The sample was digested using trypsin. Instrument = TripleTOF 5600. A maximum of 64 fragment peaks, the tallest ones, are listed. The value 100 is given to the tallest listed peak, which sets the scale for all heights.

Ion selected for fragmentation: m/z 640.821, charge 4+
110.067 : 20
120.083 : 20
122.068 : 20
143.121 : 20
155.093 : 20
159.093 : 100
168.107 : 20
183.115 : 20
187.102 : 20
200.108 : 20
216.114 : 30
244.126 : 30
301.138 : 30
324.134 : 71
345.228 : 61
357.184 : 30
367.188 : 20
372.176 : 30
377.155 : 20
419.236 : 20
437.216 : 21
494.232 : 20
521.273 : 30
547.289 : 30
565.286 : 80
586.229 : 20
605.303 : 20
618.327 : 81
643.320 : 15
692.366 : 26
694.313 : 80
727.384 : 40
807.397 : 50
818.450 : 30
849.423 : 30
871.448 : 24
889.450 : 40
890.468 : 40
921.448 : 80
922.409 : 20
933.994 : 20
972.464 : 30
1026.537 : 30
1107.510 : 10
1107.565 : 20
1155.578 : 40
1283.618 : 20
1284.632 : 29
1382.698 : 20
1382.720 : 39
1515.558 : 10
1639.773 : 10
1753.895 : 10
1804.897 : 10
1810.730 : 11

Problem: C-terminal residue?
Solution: Arginine, R.

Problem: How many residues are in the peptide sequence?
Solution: Its length is 24 residues.

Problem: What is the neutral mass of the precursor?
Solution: M = (m/z − 1.00728) × 4 = 2559.255 Da.

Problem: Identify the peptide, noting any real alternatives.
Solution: DAHIQELGGWAVEQHASLASDGLR (confidence 99%)

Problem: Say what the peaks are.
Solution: imm. W 159.09, y6 618.33, b5 565.29, b6 694.31, b9 921.45, b3 324.13, y3 345.23, b7 807.40, y14^2+ 727.38, y5 547.29, y8 818.45, y10 1026.54, y12 iso1 1284.63, y9-H2O 871.45, b4 437.22, y18^2+ 933.99, y12 1283.62, y13 1382.70, b10 1107.51, y17 1753.90

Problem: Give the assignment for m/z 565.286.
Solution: It is b5 at m/z 565.286: the first 5 residues (DAHIQ), charge 1+.